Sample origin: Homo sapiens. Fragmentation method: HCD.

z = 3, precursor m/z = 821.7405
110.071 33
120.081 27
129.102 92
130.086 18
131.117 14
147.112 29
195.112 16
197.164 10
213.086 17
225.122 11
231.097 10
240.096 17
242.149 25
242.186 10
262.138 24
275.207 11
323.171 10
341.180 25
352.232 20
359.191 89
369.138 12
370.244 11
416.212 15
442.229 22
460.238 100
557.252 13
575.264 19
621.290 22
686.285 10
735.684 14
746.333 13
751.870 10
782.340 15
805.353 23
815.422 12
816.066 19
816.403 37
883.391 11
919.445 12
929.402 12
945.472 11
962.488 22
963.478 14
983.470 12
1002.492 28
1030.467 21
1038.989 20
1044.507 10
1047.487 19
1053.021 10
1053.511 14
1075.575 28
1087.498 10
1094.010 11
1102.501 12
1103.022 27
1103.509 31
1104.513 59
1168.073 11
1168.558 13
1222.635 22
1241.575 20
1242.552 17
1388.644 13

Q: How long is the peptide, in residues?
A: A total of 21 residues.

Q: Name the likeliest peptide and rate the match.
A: KLQQESTFLFHGNKTEDTPDK (confident)

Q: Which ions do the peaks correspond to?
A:
| m/z | ion |
|---|---|
| 147.112 | y1 |
| 262.138 | y2 |
| 359.191 | y3 |
| 460.238 | y4 |
| 575.264 | y5 |
| 805.353 | y7 |
| 1047.487 | y9 |
| 1104.513 | y10 |
| 1241.575 | y11 |
| 621.290 | y11²⁺ |
| 1388.644 | y12 |
| 242.186 | b2 |
| 370.244 | b3 |
| 815.422 | b7 |
| 962.488 | b8 |
| 1075.575 | b9 |
| 1222.635 | b10 |
| 1002.492 | b17²⁺ |
| 1053.021 | b18²⁺ |
| 129.102 | y1-H2O |
| 130.086 | y1-NH3 |
| 341.180 | y3-H2O |
| 442.229 | y4-H2O |
| 557.252 | y5-H2O |
| 1030.467 | y9-NH3 |
| 1102.501 | y19-H2O²⁺ |
| 352.232 | b3-H2O |
| 945.472 | b8-NH3 |
| 1044.507 | b18-NH3²⁺ |
| 816.066 | prec-NH3³⁺ |
| 213.086 | int. PD |
| 231.097 | int. TE |
| 242.149 | int. LQ |
| 110.071 | imm H |
| 120.081 | imm F |
| 816.403 | prec-NH3³⁺+i |

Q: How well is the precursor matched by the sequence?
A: A theoretical m/z of 821.7432 puts the error at -3.3 ppm.